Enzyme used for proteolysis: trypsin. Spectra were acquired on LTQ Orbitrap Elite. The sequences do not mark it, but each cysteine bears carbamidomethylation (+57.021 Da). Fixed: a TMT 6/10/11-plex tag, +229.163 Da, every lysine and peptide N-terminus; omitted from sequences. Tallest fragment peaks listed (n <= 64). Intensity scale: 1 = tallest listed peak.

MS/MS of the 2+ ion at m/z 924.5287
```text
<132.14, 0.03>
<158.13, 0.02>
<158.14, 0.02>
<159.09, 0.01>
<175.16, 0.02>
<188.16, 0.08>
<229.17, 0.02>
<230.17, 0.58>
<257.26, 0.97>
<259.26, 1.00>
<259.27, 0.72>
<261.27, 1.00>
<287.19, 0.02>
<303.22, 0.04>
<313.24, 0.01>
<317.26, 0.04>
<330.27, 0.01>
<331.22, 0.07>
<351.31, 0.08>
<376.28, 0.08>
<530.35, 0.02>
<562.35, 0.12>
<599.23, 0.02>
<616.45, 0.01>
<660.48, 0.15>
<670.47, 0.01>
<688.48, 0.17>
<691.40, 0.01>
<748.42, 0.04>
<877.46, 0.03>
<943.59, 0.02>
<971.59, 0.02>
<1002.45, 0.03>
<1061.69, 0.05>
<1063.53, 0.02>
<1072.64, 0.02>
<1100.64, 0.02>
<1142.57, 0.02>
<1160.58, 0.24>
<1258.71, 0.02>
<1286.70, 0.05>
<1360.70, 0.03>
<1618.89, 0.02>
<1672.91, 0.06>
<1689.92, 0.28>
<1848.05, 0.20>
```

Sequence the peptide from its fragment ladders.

A neutral mass of 1847.043 Da follows from the precursor at m/z 924.5287 with charge 2+.

y fragments, read from the C-terminus, starting with one water and one proton (19.018):
y1 376.28: +357.26 = K(+229.16)
y2 562.35: +186.07 = W
y3 691.40: +129.05 = E
y4 748.42: +57.02 = G
y5 877.46: +129.04 = E
y? 1063.53: +186.07 = a gap (could be W, or A + D, or E + G, in either order)
y? 1160.58: +97.05 = P
Last y ion to MH+: 687.47 = a gap (could be K(+229.16) + T, after taking off the terminal +229.16, in either order)

The b series is read from the N-terminus and starts from a proton (1.007):
b1 331.22: +330.21 = T with the terminal +229.16
b2 688.48: +357.26 = K(+229.16)
b? 971.59: +283.11 = residues left unassigned
b? 1100.64: +129.05 = E
b? 1286.70: +186.06 = a gap (could be W, or A + D, or E + G, in either order)
What remains between the final b ion and the whole peptide (MH+, less water)? 543.34 = a gap (could be K(+229.16) + W, in either order)

Partial sequence: TKP(186.07 Da)EGEWK.

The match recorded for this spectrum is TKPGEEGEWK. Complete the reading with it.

186.07: GE, 186.064 by calculation
Peptide mass: 1847.040 Da (calculated).

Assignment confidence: confident
Fragment assignments:
159.09: imm(W)
230.17: tag ion
303.22: a1
331.22: b1
376.28: y1
562.35: y2
660.48: a2
670.47: b2-H2O
688.48: b2
691.40: y3
748.42: y4
877.46: y5
971.59: b5
1063.53: y7
1072.64: a6
1100.64: b6
1142.57: y8-H2O
1160.58: y8
1258.71: a8
1286.70: b8
1848.05: precursor